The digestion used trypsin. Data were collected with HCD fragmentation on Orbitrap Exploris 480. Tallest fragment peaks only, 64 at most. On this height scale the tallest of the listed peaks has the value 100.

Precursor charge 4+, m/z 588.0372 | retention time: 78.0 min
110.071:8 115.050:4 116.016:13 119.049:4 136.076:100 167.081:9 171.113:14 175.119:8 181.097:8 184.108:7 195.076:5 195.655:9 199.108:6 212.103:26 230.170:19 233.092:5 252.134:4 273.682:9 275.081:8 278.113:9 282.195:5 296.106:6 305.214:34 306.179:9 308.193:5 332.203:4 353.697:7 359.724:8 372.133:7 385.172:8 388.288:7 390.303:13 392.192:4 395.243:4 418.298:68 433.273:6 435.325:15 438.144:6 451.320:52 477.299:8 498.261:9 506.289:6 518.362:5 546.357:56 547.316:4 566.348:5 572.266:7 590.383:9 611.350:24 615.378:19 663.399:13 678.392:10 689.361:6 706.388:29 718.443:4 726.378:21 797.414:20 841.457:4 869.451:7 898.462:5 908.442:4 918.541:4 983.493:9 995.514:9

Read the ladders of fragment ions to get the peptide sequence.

Precursor m/z 588.0372, charge 4+, neutral mass 2348.120 Da.

Beginning at water plus a proton (19.018), read the y ions from the C-terminus:
y1 451.320: +432.302 = K(+304.21)
y2 611.350: +160.030 = C(+57.02)
y3 726.378: +115.028 = D
y4 797.414: +71.036 = A
y5 898.462: +101.048 = T
y6 995.514: +97.052 = P
From: last y ion; to: whole peptide (MH+); difference: 1353.61 = an open gap

b ladder as read from the N-terminus, with a proton (1.007) as the base:
b1 418.298: +417.291 = L/I with the terminal +304.21
b2 546.357: +128.059 = Q
b3 706.388: +160.031 = C(+57.02)
b4 869.451: +163.063 = Y
b5 983.493: +114.042 = N

Joining the ladders at b 983.493 and y 995.514: 371.13 = an open gap

From these steps alone: [TMTpro]-LQC[Carbamidomethyl]YN{371.13}PTADC[Carbamidomethyl]K[TMTpro]. Leu and Ile weigh the same, so both are written L.

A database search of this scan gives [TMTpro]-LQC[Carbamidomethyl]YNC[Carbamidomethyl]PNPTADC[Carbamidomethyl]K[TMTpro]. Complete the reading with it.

371.13: C[Carbamidomethyl]PN, 371.126 by calculation
Total: 2348.121 Da calculated, 2348.120 Da from the precursor.

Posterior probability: 0.99
Assigned peaks:
136.08,Y immonium
171.11,int. PT-CO
181.10,int. PT-H2O
184.11,int. PN-CO
199.11,int. PT
212.10,int. PN
275.08,int. NC[Carbamidomethyl]
278.11,int. YN
305.21,tag ion
306.18,y2++
372.13,int. NC[Carbamidomethyl]P
385.17,int. PTAD
390.30,a1
418.30,b1
438.14,int. C[Carbamidomethyl]YN
451.32,y1
498.26,y6++
518.36,a2
546.36,b2
611.35,y2
678.39,a3
689.36,b3-NH3
706.39,b3
726.38,y3
797.41,y4
841.46,a4
869.45,b4
898.46,y5
983.49,b5
995.51,y6